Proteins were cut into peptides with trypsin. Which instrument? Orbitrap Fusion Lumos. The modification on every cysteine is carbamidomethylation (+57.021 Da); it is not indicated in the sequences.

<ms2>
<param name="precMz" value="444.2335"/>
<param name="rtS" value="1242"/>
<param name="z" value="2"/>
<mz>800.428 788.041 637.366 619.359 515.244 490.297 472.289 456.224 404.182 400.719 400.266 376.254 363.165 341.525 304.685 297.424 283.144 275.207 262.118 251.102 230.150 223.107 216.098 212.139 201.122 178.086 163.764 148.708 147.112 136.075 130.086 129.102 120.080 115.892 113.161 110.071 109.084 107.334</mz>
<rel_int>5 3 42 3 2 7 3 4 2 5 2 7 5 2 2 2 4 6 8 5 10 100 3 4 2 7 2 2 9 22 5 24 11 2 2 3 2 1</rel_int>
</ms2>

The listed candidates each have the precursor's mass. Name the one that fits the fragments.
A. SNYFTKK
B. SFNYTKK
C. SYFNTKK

Option C, SYFNTKK.

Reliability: 99%
Peak assignments: 147.112 (y1), 275.207 (y2), 376.254 (y3), 490.297 (y4), 637.366 (y5), 800.428 (y6), 400.719 (y6²⁺), 251.102 (b2), 129.102 (y1-H2O), 130.086 (y1-NH3), 472.289 (y4-H2O), 619.359 (y5-H2O), 223.107 (a2), 212.139 (int TK-H2O), 216.098 (int NT), 230.150 (int TK), 262.118 (int FN), 363.165 (int FNT), 120.080 (imm F), 136.075 (imm Y)